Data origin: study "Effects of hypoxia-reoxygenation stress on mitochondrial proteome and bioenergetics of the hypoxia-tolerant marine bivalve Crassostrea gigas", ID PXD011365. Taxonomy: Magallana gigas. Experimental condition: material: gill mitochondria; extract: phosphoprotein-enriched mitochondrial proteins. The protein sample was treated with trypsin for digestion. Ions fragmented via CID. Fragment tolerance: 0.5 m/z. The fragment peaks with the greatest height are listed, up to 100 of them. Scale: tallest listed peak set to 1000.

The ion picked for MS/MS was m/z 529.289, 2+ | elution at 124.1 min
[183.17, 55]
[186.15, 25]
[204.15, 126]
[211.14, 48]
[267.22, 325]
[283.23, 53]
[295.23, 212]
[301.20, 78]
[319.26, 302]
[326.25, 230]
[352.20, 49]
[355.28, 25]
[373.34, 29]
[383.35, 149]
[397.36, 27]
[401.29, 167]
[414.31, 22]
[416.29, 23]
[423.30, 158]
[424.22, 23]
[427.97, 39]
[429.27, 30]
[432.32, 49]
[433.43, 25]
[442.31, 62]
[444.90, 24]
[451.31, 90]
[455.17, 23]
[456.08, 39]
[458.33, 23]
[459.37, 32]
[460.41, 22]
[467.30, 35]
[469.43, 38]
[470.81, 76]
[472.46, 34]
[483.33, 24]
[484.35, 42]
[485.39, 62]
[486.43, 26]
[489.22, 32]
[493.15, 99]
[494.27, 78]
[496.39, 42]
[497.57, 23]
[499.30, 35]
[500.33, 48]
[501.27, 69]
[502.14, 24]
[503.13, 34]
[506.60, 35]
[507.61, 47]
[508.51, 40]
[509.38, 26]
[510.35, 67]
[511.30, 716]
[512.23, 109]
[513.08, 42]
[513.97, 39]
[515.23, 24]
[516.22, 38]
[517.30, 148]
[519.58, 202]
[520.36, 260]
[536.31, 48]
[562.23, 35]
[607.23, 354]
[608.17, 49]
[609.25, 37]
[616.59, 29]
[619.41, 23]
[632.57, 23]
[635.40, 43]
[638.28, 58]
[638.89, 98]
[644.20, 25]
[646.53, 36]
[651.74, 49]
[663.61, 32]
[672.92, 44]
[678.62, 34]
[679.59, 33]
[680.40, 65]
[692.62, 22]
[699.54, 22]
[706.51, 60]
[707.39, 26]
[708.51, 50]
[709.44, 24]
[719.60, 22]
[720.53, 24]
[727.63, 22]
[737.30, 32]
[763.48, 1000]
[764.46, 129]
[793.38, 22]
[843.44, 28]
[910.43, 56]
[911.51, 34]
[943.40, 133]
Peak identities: 423.30 (y3), 607.23 (y5), 706.51 (y6), 763.48 (y7), 295.23 (b2), 352.20 (b3), 451.31 (b4), 635.40 (b6), 267.22 (a2), 520.36 (parent-H2O^2), 424.22 (y3 M+1), 608.17 (y5 M+1), 707.39 (y6 M+1)
Call: FFGVALFEK - firm, 99%
PTMs: none
Elemental formula: C54H76N10O12
Monoisotopic mass: 1056.5644 Da
Explained intensity: 33%
Backbone bonds with an ion: 4 of 8
Observed mass: 1056.563 Da